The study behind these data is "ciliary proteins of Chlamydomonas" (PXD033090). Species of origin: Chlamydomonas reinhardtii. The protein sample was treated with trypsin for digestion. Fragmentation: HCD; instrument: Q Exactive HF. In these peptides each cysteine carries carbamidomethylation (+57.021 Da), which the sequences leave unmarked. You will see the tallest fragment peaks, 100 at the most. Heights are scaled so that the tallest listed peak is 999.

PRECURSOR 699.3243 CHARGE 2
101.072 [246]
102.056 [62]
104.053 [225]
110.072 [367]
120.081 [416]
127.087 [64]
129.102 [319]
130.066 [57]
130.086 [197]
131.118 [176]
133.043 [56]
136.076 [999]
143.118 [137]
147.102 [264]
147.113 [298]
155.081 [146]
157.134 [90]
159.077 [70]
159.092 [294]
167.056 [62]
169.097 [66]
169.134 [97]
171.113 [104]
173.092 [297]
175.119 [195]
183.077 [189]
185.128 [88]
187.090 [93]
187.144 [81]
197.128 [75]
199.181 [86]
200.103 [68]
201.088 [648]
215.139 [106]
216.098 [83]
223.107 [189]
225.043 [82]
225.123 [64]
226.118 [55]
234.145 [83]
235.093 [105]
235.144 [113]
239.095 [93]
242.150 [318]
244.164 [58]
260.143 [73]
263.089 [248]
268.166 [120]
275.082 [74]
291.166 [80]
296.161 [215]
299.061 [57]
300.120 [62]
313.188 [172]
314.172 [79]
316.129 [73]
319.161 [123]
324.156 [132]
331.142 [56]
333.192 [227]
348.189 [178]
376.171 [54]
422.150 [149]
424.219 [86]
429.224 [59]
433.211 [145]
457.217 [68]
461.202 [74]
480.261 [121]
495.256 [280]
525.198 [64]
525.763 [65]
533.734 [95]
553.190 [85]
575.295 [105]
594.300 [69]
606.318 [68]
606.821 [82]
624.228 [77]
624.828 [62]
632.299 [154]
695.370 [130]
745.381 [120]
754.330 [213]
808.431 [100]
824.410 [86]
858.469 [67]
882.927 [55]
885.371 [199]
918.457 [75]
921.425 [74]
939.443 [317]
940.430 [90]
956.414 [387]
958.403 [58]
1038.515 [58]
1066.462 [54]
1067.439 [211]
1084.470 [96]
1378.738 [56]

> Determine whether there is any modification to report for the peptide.
No, there is none to report.

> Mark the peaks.
y1 +K (147.113), y2 +W (333.192), y3 +F (480.261), y4 +N (594.300), y5 +C (754.330), y6 +M (885.371), y7 +A (956.414), y8 +Q (1084.470), b2 +EA (201.088), b3 +L (314.172), y1-H2O (129.102), y1-NH3 (130.086), y8-NH3 (1067.439), b2-H2O (183.077), b3-H2O (296.161), b4-H2O (424.219), b5-H2O (495.256), a1 (102.056), a2 (173.092), internal-ALQ (313.188), internal-QAM (331.142), internal-CNF (422.150), internal-MCNF (553.190), imm Q (101.072), imm M (104.053), imm F (120.081), imm C(cam) (133.043), imm W (159.092)

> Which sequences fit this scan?
EALQAMCNFWK 99%

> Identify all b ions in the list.
b2 and b3.

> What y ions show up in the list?
y1, y2, y3, y4, y5, y6, y7 and y8.

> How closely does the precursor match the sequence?
Calculation gives m/z 699.3207, hence an error of +5.2 ppm.